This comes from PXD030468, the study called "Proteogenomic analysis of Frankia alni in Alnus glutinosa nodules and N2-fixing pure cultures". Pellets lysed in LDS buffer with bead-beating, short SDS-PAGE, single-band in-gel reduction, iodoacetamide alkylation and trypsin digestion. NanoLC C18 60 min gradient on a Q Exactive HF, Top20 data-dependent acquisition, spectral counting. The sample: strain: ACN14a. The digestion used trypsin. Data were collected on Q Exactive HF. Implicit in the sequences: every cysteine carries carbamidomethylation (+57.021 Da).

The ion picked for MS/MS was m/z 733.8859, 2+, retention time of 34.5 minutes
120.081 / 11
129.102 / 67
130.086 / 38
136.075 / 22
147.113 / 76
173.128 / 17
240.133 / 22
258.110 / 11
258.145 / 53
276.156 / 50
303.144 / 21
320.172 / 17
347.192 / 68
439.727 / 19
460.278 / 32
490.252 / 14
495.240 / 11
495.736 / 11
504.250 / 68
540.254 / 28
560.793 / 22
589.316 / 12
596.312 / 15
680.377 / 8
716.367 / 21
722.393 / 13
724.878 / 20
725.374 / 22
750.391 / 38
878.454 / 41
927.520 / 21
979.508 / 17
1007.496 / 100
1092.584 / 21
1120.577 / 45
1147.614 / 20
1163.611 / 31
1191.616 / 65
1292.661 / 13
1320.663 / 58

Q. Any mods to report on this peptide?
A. Modifications to report: none.

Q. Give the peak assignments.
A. 147.113 -> y1 +K; 276.156 -> y2 +E; 347.192 -> y3 +A; 460.278 -> y4 +L; 589.316 -> y5 +E; 927.520 -> y8 +PIQ; 1147.614 -> y10 +GY; 320.172 -> b2 +YR; 540.254 -> b4 +GY; 750.391 -> b6 +PI; 878.454 -> b7 +Q; 439.727 -> b7^2+; 1007.496 -> b8 +E; 504.250 -> b8^2+; 1120.577 -> b9 +L; 560.793 -> b9^2+; 1191.616 -> b10 +A; 596.312 -> b10^2+; 1320.663 -> b11 +E; 129.102 -> y1-H2O; 130.086 -> y1-NH3; 258.145 -> y2-H2O; 303.144 -> b2-NH3; 495.240 -> b8-H2O^2+; 495.736 -> b8-NH3^2+; 722.393 -> a6; 1092.584 -> a9; 1292.661 -> a11; 724.878 -> precursor-H2O^2+; 725.374 -> precursor-NH3^2+; 258.110 -> int. QE; 136.075 -> immonium Y

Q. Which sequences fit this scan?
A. YRGYPIQELAEK - very strong, 99%

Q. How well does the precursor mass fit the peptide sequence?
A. m/z calculated: 733.8855. Resulting error: +0.5 ppm.

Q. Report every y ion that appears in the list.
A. y1, y2, y3, y4, y5, y8 and y10.

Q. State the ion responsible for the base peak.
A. Assignment for m/z 1007.496: b8, i.e. the first 8 residues (YRGYPIQE), charge 1+.